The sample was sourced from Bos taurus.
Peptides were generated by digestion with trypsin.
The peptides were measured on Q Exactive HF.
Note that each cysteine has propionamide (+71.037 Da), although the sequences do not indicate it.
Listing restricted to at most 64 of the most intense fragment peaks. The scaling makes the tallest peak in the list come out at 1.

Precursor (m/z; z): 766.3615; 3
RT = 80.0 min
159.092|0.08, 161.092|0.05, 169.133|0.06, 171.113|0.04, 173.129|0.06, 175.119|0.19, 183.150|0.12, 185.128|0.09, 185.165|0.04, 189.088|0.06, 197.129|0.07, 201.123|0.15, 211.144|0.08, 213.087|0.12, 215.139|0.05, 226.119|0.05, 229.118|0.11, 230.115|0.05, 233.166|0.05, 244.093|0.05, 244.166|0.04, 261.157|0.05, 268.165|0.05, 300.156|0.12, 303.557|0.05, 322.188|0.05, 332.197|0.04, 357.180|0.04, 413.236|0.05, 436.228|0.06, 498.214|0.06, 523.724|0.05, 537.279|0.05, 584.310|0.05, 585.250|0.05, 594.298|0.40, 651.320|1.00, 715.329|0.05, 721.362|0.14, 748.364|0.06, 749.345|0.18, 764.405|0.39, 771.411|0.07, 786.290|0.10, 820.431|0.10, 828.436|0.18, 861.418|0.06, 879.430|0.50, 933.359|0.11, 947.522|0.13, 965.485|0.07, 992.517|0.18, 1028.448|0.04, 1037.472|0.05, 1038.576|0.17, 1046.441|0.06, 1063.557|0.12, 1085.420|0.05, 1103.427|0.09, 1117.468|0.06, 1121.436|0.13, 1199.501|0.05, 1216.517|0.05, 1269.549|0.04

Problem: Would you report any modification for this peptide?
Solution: The answer is no.

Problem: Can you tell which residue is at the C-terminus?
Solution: R, that is, arginine.

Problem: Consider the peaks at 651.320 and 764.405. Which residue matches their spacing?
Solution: The gap equals 113.085 and corresponds to leucine or isoleucine (L/I), which has a residue mass of 113.084.

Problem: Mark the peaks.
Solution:
ion	m/z
y1+	175.119
y2+	322.188
y3+	436.228
y4+	537.279
y5+	594.298
y6+	651.320
y7+	764.405
y8+	879.430
y9+	992.517
y10+	1063.557
b2+	189.088
b11+	1121.436
y8-H2O+	861.418
b11-H2O+	1103.427
b12-H2O+	1216.517
a2+	161.092
internal LG	171.113
internal LA	185.128
internal LD-CO	201.123
internal PD	213.087
internal LD	229.118
internal FL-CO	233.166
internal EN	244.093
internal FL	261.157
internal ALD	300.156
internal FLA	332.197

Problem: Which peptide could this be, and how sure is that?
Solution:
1. STPDGTENGDFLALDLGGTNFR (0.99)

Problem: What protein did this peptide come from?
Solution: hexokinase (HK1, A0A3Q1M0F0), residues 596 to 617.

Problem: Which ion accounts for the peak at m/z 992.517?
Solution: The peak at m/z 992.517 comes from y9+, that is, the last 9 residues (LDLGGTNFR), charge 1+.

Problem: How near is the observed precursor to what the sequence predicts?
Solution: With a calculated m/z of 766.3609, the error comes to +0.8 ppm.

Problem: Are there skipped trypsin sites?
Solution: There are none.